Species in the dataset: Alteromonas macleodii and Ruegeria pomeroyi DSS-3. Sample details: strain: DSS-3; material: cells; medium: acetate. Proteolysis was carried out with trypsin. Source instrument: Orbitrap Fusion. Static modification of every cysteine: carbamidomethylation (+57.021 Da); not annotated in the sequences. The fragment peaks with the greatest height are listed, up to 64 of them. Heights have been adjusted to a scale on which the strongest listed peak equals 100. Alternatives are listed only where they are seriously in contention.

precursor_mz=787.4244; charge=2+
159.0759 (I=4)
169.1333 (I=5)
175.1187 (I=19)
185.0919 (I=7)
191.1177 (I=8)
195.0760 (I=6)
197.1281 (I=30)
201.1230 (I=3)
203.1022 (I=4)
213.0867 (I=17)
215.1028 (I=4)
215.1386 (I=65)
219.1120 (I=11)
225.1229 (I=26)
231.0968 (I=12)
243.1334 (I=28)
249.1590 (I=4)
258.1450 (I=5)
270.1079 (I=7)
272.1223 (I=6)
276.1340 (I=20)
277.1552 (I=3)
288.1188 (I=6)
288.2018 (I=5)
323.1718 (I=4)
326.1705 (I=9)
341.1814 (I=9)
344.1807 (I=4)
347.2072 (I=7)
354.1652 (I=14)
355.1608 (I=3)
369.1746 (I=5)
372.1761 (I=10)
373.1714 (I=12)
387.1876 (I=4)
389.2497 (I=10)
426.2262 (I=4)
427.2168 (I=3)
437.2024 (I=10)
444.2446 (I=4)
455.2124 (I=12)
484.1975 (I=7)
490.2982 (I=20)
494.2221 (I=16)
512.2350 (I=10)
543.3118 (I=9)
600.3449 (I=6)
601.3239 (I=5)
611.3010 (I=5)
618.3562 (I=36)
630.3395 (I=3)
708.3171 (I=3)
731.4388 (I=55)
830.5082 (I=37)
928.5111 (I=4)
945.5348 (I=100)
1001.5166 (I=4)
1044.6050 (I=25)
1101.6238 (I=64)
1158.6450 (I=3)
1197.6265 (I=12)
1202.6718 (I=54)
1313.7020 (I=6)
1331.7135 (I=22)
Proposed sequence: ELETGVDVIQTTLR (very high)
Elemental formula: C67H116N18O25
Theoretical neutral mass: 1572.8359 Da
Error: -1.1 ppm
Intensity explained: 78%
Backbone bonds with an ion: 12 of 13
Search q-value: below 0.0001
Protein: Peptidase, M23/M37 family (SPO2230, Q5LR99)
Organism: Ruegeria pomeroyi
Observed mass: 1572.834 Da
Order not fixed by the main ion series: E1-L2
Peak labels: [(175.1187, "y1"), (288.2018, "y2"), (389.2497, "y3"), (490.2982, "y4"), (618.3562, "y5"), (731.4388, "y6"), (830.5082, "y7"), (945.5348, "y8"), (1044.6050, "y9"), (1101.6238, "y10"), (1202.6718, "y11"), (1331.7135, "y12"), (243.1334, "b2"), (372.1761, "b3"), (600.3449, "y5-18"), (601.3239, "y5-17"), (928.5111, "y8-17"), (1313.7020, "y12-18"), (225.1229, "b2-18"), (354.1652, "b3-18"), (455.2124, "b4-18"), (512.2350, "b5-18"), (611.3010, "b6-18"), (215.1386, "a2"), (344.1807, "a3"), (159.0759, "internal-TG"), (185.0919, "internal-TT-18"), (203.1022, "internal-TT"), (213.0867, "internal-ET-18"), (215.1028, "internal-VD"), (231.0968, "internal-ET"), (258.1450, "internal-TGV"), (270.1079, "internal-ETG-18"), (272.1223, "internal-GVD"), (288.1188, "internal-ETG"), (373.1714, "internal-TGVD"), (387.1876, "internal-ETGV"), (444.2446, "internal-IQTT")]
Probable co-eluting peptide: AFGVPVEELSPAEVK (2+, m/z 786.42): b2 219.1120, b3 276.1340, y5 543.3118, y9 1001.5166, y11 1197.6265